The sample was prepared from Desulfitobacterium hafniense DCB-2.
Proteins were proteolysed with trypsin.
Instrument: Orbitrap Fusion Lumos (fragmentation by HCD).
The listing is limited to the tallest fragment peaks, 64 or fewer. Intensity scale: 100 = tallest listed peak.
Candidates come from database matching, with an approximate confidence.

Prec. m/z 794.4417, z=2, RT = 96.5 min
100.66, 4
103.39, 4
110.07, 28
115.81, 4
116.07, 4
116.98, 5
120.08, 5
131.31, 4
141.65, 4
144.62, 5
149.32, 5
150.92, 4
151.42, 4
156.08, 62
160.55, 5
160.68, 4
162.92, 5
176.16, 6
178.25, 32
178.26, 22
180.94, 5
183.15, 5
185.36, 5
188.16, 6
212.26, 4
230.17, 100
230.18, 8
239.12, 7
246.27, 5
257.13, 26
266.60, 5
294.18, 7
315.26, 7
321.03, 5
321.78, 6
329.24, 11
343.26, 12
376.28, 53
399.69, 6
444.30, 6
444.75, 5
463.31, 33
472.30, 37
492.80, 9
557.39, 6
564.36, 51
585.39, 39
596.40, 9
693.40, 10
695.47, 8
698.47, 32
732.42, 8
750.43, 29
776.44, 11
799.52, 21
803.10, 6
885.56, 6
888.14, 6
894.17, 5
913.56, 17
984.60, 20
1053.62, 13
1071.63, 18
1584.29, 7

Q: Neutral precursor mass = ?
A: First m/z − 1.00728, then × 2: 1586.869 Da.

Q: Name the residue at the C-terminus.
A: H (histidine).

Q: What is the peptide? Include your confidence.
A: [+229.1629]-IEIITNASM[+15.9949]LTH (prob. 0.99)

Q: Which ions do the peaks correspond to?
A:
  230.17 tag ion
  156.08 y1
  585.39 b3
  472.30 b2
  698.47 b4
  110.07 immonium H
  257.13 y2
  799.52 b5
  984.60 b7
  1071.63 b8
  913.56 b6
  1053.62 b8-H2O
  343.26 b1
  315.26 a1
  239.12 y2-H2O
  444.30 a2
  557.39 a3
  885.56 a6

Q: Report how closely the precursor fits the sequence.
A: The deviation from the calculated m/z of 794.4343 is +9.3 ppm.